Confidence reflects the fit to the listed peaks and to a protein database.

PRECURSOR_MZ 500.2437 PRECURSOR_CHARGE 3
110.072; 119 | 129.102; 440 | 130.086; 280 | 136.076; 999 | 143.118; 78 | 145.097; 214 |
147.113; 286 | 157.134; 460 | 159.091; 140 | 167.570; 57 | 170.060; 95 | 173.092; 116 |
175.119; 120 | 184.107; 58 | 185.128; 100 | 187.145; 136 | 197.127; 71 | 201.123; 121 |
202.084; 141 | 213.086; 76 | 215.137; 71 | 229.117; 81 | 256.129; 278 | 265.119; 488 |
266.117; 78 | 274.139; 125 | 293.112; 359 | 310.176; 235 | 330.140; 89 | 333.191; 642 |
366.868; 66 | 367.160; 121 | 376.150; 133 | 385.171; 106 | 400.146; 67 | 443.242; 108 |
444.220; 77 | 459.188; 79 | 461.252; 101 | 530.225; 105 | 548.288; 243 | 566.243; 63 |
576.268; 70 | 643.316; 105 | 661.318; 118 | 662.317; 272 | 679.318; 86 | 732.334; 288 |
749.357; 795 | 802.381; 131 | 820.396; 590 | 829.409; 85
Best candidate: YETATLASNSQWK (0.99)
PTMs: none
Molecular formula: C66H99N17O23
Bonds covered: 9 of 12
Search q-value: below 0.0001
From protein: Amidase enhancer (lytB, Q02113)
Protein positions: 71-83
Taxon: Bacillus subtilis
Measured neutral mass: 1497.709 Da
Residues the ladder does not order: Y1-E2, T3-T5
Annotation:
m/z 129.102: y1-H2O
m/z 130.086: y1-NH3
m/z 136.076: imm Y
m/z 145.097: internal TA-CO
m/z 147.113: y1
m/z 157.134: internal LA-CO
m/z 159.091: imm W
m/z 173.092: internal TA
m/z 185.128: internal LA
m/z 187.145: internal TL-CO
m/z 197.127: internal TL-H2O
m/z 202.084: internal SN
m/z 215.137: internal TL
m/z 256.129: internal TAT-H2O
m/z 265.119: a2
m/z 274.139: internal TAT
m/z 293.112: b2
m/z 330.140: internal NSQ
m/z 333.191: y2
m/z 376.150: b3-H2O
m/z 443.242: y3-H2O
m/z 444.220: y3-NH3
m/z 461.252: y3
m/z 548.288: y4
m/z 566.243: b5
m/z 661.318: b6-H2O
m/z 662.317: y5
m/z 679.318: b6
m/z 732.334: y6-NH3
m/z 749.357: y6
m/z 802.381: y7-H2O
m/z 820.396: y7

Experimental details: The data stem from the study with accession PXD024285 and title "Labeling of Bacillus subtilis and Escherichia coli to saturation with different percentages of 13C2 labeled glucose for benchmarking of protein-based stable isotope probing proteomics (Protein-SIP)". The study covers Escherichia coli and Bacillus subtilis subsp. subtilis 6051-HGW. Sample details: strain: ATCC 6051; material: cells; medium: Bacillus minimal medium with glucose; treatment: glucose-2-13C labeling; dose: 0% 13C2 glucose (natural abundance). Digestion of the proteins employed trypsin. Tandem mass spectra were obtained on Q Exactive Plus by means of HCD fragmentation.